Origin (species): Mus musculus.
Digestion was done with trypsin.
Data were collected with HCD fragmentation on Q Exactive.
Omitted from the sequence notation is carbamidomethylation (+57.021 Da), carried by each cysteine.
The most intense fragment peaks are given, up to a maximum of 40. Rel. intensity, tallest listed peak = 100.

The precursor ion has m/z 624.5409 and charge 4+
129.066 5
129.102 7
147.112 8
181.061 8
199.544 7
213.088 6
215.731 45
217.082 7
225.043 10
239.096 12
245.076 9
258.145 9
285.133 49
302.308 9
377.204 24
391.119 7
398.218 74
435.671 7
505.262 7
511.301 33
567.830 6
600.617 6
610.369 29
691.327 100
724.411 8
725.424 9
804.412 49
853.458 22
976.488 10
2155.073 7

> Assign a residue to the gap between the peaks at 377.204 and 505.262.
The separation is 128.058, consistent with glutamine (Q) at residue mass 128.059.

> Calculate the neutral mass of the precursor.
Subtract 1.00728 from the m/z and multiply the result by 4: 2494.134 Da.

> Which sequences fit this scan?
FHLIVNEECTEM(ox)TAIGEQTEK - 0.99

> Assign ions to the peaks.
- y1-18, 129.10
- y1, 147.11
- y2-18, 258.15
- b2, 285.13
- y3, 377.20
- b3, 398.22
- y4, 505.26
- b4, 511.30
- b5, 610.37
- y6, 691.33
- b6, 724.41
- y7, 804.41
- b7, 853.46
- y9, 976.49

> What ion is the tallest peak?
m/z 691.327: y6, the last 6 residues (GEQTEK), charge 1+.

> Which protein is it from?
Major urinary protein 3 (Mup3, P04939), residues 78 to 98.

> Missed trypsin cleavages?
No missed sites.